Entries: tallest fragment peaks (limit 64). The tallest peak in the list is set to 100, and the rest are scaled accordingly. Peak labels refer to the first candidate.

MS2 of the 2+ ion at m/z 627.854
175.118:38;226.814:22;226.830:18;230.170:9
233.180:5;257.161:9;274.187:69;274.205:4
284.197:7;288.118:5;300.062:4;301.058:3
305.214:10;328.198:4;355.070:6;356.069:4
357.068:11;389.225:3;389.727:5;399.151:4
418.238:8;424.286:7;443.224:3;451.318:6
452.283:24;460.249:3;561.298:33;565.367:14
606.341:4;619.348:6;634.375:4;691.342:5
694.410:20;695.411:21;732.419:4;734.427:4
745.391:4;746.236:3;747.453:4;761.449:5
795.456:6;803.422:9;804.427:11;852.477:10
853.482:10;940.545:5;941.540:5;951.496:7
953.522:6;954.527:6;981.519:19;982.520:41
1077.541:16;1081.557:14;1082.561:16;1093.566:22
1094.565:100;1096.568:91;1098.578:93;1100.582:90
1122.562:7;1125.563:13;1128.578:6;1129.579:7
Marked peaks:
- 175.12: y1 +R
- 274.19: y2 +V
- 460.25: y4 +GE
- 561.30: y5 +T
- 803.42: y7 +LE
- 452.28: b1 +[+304.2071]-F
- 565.37: b2 +L
- 694.41: b3 +E
- 795.46: b4 +T
- 852.48: b5 +G
- 981.52: b6 +E
- 257.16: y2-NH3
- 443.22: y4-NH3
- 424.29: a1
- 953.52: a6
- 288.12: internal-ETG
- 305.21: intact tag
- 853.48: b5 iso1
- 954.53: a6 iso1
Candidate: [+304.2071]-FLETGEVR - very high
Modifications: a TMTpro tag on the N-terminus
Formula: C50[13C]7H92N12[15N]2O17
Explained intensity: 29%
Cleavages seen: 7 of 7
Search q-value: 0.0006
Protein's organism: Bdellovibrio bacteriovorus
Order not shown by the fragments: none

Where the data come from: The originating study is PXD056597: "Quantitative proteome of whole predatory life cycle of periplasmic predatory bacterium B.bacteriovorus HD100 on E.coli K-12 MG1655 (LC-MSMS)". The sample is from Bdellovibrio bacteriovorus HD100. Experimental condition: strain: HD100 and K-12 MG1655; material: cell pellet; genotype: wild type; medium: Ca/HEPES buffer. Peptides were produced with trypsin as the protease. The instrument in this experiment was Orbitrap Fusion Lumos.